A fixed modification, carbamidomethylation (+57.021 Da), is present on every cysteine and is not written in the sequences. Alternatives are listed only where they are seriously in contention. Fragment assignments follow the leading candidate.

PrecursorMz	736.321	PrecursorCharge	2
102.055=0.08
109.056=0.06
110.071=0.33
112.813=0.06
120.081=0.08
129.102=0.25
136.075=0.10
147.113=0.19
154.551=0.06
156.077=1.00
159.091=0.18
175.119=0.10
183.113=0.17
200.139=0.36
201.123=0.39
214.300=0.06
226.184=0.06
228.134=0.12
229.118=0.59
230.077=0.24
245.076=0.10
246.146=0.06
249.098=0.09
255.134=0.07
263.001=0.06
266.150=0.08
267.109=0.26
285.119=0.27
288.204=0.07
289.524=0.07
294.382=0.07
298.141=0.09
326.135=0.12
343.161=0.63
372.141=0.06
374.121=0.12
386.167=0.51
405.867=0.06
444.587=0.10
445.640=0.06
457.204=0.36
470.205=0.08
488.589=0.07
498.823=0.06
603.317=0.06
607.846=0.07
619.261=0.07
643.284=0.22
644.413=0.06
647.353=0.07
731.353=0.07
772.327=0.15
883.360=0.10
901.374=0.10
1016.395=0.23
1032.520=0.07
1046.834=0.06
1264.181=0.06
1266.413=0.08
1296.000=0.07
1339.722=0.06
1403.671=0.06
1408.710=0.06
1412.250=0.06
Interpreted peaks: 102.06 imm(E) | 110.07 imm(H) | 156.08 y1+ | 159.09 imm(W) | 200.14 internal NL-CO | 201.12 a2+ | 228.13 internal NL | 229.12 b2+ | 230.08 internal DN | 245.08 internal DE | 267.11 y2-H2O+ | 285.12 y2+ | 326.14 b3-NH3+ | 343.16 b3+ | 374.12 internal DEE | 386.17 y3+ | 457.20 y4+ | 643.28 y5+ | 772.33 y6+ | 883.36 y7-H2O+ | 901.37 y7+ | 1016.40 y8+
Putative IDs:
1) LDNLDEEWATEH - high, 99%
Modified residues: none
Elemental formula: C63H90N16O25
Theoretical neutral mass: 1470.6263 Da
Share of listed intensity explained: 66%
Bonds covered: 10 of 11
Source protein: Protein odr-4 homolog (ODR4, Q5SWX8)
Location: 64-75
Species: Homo sapiens

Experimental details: The analysed material came from Homo sapiens. Sample details: clinical group: histologically normal; time: adult; material: adrenal gland; extract: basic reversed-phase peptide fractionation; method: basic reversed-phase fractionation, LTQ Orbitrap Velos; fraction: 29. Fragmentation technique: HCD.